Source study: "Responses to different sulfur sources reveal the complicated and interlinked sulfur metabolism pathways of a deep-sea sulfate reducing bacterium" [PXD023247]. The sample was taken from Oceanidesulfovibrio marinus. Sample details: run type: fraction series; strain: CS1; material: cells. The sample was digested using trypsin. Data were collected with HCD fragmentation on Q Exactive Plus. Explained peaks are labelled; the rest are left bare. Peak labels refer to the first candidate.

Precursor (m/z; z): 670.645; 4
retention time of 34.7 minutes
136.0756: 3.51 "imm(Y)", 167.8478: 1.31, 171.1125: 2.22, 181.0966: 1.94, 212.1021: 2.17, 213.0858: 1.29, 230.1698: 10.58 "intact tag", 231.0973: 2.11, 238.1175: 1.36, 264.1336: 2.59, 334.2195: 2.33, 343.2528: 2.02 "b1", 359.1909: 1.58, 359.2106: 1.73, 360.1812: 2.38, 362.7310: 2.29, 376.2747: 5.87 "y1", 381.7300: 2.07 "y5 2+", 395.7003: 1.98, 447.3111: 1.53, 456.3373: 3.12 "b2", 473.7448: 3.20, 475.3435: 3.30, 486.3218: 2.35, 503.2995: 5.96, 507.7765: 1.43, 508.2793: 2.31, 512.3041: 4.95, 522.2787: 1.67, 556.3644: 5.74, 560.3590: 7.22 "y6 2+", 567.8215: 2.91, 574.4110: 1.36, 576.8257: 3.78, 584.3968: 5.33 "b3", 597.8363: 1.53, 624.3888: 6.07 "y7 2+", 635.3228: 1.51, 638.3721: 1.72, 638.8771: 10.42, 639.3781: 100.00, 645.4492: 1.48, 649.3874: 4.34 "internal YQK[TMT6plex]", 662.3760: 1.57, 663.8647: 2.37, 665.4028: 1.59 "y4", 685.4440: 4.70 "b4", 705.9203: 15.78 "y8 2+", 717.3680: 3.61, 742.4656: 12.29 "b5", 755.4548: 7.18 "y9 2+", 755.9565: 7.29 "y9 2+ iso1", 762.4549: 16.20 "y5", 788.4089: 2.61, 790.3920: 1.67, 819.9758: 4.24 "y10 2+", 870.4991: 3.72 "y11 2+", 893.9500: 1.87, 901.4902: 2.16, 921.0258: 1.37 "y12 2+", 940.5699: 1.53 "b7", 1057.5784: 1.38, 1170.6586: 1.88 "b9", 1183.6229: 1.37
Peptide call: [TMT6plex]-ILQTGPTTEVYQK[TMT6plex]PSTTK[TMT6plex]
Reliability: 99%
Modifications: a TMT 6/10/11-plex tag on the N-terminus, a TMT 6/10/11-plex tag on K13 and a TMT 6/10/11-plex tag on K18
Matched intensity: 39%
Bond coverage: 15 of 17
Protein: ABC transporter (DQK91_16805, A0A6P1ZCE5)
Protein positions: 210-227
Protein's organism: Oceanidesulfovibrio marinus
Observed mass: 2678.551 Da
Order not fixed by the main ion series: S15-T17